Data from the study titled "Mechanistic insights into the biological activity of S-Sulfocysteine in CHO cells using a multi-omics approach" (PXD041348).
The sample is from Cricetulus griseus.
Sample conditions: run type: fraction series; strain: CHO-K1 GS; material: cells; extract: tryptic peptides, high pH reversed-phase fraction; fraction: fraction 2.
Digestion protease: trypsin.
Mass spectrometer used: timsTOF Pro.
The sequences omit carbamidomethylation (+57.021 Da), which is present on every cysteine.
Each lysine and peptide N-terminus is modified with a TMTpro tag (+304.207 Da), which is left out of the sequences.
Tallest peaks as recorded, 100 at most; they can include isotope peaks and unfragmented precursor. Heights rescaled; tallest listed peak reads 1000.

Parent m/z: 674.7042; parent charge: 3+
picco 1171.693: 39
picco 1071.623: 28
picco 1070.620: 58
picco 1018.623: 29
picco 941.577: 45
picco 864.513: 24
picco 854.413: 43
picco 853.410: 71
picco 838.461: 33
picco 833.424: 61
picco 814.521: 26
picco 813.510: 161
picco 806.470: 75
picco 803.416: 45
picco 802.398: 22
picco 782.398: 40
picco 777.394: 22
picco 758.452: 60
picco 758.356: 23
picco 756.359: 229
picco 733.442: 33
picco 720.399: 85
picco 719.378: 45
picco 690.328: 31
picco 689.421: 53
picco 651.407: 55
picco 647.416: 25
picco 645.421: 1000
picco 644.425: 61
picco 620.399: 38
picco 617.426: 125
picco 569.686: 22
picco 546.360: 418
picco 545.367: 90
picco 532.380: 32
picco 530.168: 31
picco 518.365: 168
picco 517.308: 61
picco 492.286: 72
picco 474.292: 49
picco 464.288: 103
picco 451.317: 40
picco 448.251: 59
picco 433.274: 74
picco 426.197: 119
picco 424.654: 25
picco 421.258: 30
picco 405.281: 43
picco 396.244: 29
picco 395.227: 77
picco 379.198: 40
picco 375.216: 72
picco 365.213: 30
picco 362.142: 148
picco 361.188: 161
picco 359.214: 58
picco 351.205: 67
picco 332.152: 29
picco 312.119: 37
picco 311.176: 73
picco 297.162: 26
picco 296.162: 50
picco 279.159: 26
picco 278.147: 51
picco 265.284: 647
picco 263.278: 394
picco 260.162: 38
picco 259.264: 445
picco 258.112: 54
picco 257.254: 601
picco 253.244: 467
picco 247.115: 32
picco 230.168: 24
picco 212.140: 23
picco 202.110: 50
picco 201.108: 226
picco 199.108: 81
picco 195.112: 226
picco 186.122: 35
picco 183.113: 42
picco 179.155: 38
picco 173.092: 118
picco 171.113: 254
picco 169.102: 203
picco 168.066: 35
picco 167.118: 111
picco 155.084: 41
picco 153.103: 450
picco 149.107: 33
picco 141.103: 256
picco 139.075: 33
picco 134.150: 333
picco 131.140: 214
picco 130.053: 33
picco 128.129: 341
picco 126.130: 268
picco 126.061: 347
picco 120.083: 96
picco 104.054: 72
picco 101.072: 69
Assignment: GAIVPAQEVPPPTVPMD
Probability: 99%
Modified residues: only the fixed ones
Elemental formula: C85[13C]7H149N19[15N]2O27S
Matched intensity: 35%
Backbone bonds with an ion: 9 of 16
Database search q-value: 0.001
Cleavage: one end was not made by the enzyme
Order taken from the database: G1-A2, P5-A6, P11-V14, P15-D17
Fragment annotation:
* 645.42 = b4
* 546.36 = b3
* 128.13 = reporter ion
* 134.15 = reporter ion
* 126.13 = reporter ion
* 756.36 = y7
* 131.14 = reporter ion
* 518.37 = a3
* 813.51 = b6
* 362.14 = y3
* 426.20 = int(PAQE)
* 395.23 = int(PPTV)
* 433.27 = b2
* 492.29 = int(PPPTV)
* 104.05 = imm(M)
* 853.41 = y8
* 101.07 = imm(Q)
* 1070.62 = b8
* 296.16 = int(PPT)
* 941.58 = b7
* 405.28 = a2
* 854.41 = y8 iso1
* 1071.62 = b8 iso1